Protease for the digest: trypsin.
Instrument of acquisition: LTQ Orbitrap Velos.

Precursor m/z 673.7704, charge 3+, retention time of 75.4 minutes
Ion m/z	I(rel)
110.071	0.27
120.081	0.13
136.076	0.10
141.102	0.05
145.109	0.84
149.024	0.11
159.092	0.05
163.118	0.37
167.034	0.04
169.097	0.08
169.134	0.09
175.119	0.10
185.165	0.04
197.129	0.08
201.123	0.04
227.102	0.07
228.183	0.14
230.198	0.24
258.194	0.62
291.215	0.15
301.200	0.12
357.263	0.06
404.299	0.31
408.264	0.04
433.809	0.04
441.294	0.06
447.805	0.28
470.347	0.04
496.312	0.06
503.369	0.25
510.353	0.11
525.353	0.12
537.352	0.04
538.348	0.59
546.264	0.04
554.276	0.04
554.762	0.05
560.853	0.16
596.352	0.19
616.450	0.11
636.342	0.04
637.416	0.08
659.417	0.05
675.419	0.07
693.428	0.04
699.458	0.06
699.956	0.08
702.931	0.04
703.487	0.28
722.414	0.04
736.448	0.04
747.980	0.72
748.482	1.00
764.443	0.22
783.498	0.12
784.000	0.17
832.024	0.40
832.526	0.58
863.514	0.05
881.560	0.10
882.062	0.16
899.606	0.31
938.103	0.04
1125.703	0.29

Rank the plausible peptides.
(+144.10)-IVPAPK(+144.10)PEPVSLVLK(+144.10) (0.99)

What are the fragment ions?
y_1 291.215
y_2 404.299
y_3 503.369
y_4 616.450
y_5 703.487
y_7 899.606
y_9 1125.703
y_10 2+ 699.458
y_11 2+ 747.980
y_12 2+ 783.498
y_13 2+ 832.024
y_14 2+ 881.560
b_1 258.194
b_2 357.263
b_4 525.353
b_6 2+ 447.805
b_8 2+ 560.853
b_11-H2O 2+ 693.428
a_1 230.198
int. PA-CO 141.102
int. PA 169.097
int. VP-CO 169.134
int. VP 197.129
int. SL 201.123
int. PE 227.102
int. APK(+144.10) 441.294
int. PVSLV 496.312
int. PAPK(+144.10) 538.348
int. PK(+144.10)PE 596.352
int. PAPK(+144.10)PE 764.443
cleaved tag 145.109
y_10 2+ M+1 699.956
y_11 2+ M+1 748.482
y_12 2+ M+1 784.000
y_13 2+ M+1 832.526
y_14 2+ M+1 882.062

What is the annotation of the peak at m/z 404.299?
At m/z 404.299 the ion is y_2, which denotes the last 2 residues (LK), charge 1+.